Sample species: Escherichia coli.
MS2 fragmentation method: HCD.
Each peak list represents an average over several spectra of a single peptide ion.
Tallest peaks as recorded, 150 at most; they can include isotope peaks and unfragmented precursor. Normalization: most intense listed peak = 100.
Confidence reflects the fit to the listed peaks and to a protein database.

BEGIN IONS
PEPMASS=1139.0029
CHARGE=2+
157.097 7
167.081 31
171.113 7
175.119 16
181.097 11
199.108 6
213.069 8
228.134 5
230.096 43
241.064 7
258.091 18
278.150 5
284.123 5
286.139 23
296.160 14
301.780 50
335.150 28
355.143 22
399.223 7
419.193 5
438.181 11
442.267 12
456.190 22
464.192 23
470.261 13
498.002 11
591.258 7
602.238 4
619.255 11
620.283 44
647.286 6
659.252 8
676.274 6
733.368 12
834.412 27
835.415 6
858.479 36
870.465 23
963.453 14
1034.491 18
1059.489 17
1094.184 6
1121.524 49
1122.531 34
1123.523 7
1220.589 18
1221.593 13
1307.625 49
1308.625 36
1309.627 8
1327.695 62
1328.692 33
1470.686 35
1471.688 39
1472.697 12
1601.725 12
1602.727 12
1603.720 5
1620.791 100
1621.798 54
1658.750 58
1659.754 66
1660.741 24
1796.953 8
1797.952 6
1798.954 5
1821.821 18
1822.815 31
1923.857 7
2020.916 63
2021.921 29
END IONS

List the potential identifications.
C[+57.0215]PPTYGMYSVSAETIGVEC[+57.0215]R
Assignment confidence: secure, 99%

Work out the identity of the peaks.
1659.754 y15+ M+1; 1658.750 y15+; 1121.524 y10+; 1307.625 y12+; 620.283 y5+; 230.096 a2+; 1471.688 y13+ M+1; 1308.625 y12+ M+1; 1470.686 y13+; 1122.531 y10+ M+1; 1822.815 y16+ M+1; 335.150 y2+; 834.412 y7+; 1660.741 y15+ M+2; 464.192 y3+; 286.139 internal GVE; 355.143 b3+; 456.190 b4+; 1220.589 y11+; 1821.821 y16+; 258.091 b2+; 1034.491 y9+; 175.119 y1+; 963.453 y8+; 296.160 internal PPT; 1221.593 y11+ M+1; 1472.697 y13+ M+2; 1601.725 y14+; 733.368 y6+; 1602.727 y14+ M+1; 438.181 b4-H2O+; 619.255 b5+; 181.097 internal PT-H2O; 1309.627 y12+ M+2; 399.223 internal IGVE; 157.097 internal GV; 171.113 internal IG; 1123.523 y10+ M+2; 591.258 a5+; 676.274 b6+; 199.108 internal PT; 835.415 y7+ M+1; 647.286 internal PPTYGM; 1603.720 y14+ M+2; 278.150 internal PPT-H2O; 419.193 internal PTYG

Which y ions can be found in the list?
y1, y2, y3, y5, y6, y7, y8, y9, y10, y11, y12, y13, y14, y15 and y16.

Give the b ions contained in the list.
b2, b3, b4, b5 and b6.

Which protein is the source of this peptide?
Histidinol-phosphate aminotransferase (hisC, P06986), residues 106 to 125.

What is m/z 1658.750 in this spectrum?
The peak at m/z 1658.750 comes from y15+, that is, the last 15 residues (GMYSVSAETIGVECR), charge 1+.